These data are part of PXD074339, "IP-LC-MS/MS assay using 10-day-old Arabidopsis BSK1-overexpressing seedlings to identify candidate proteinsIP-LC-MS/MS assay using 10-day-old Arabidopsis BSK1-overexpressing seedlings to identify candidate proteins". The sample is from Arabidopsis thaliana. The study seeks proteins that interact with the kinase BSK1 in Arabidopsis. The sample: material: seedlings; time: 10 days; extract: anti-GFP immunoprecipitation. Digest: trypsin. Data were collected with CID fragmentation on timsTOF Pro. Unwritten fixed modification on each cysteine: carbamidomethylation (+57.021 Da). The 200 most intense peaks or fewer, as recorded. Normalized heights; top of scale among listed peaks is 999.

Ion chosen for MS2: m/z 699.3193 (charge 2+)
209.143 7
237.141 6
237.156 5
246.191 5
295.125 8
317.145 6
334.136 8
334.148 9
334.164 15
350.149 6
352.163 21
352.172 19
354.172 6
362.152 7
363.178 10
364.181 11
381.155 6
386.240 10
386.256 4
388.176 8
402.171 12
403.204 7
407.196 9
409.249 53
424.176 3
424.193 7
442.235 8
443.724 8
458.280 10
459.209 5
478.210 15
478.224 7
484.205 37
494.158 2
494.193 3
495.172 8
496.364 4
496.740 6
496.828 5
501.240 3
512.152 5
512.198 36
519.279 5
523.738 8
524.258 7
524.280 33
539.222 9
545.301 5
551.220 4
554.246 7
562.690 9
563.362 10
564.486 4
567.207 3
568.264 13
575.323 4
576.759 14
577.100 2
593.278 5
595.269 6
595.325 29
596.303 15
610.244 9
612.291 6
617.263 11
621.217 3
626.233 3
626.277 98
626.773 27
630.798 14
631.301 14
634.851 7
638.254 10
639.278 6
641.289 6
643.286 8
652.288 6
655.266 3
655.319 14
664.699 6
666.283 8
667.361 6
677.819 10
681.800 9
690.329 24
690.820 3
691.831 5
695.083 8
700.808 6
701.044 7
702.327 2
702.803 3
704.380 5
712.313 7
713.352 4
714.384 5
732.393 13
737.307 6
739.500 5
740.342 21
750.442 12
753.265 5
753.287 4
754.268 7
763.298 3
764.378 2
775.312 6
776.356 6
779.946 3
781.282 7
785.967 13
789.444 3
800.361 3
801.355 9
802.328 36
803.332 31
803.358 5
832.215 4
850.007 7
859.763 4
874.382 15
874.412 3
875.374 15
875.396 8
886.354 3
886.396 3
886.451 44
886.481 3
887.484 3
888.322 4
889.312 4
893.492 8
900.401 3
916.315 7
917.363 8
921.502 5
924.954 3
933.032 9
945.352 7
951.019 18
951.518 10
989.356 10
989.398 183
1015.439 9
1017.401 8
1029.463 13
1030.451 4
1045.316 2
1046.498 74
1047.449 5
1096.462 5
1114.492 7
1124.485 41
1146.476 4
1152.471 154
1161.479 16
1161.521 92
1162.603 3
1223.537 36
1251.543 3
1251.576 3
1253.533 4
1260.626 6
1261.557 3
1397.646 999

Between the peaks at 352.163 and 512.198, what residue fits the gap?
The gap equals 160.035 and corresponds to cysteine (C) with carbamidomethylation, which has a residue mass of 160.031.

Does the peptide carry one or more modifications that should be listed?
No, nothing to report.

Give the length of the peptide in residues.
Residues: 12.

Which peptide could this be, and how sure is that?
HVDCPGHADYVK
Match probability: 99%

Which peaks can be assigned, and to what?
409.249 y3, 524.280 y4, 595.325 y5, 886.451 y8, 443.724 y8²⁺, 1046.498 y9, 523.738 y9²⁺, 1161.521 y10, 630.798 y11²⁺, 237.141 b2, 352.163 b3, 512.198 b4, 666.283 b6, 402.171 b7²⁺, 874.382 b8, 989.398 b9, 1152.471 b10, 1251.543 b11, 626.277 b11²⁺, 1029.463 y9-NH3, 494.193 b4-H2O, 617.263 b11-H2O²⁺, 209.143 a2, 484.205 a4, 1223.537 a11, 690.329 p-H2O²⁺, 690.820 p-NH3²⁺, 1397.646 p, 381.155 internal-GHAD, 478.210 internal-PGHAD, 626.773 b11²⁺ isotope, 631.301 y11²⁺ isotope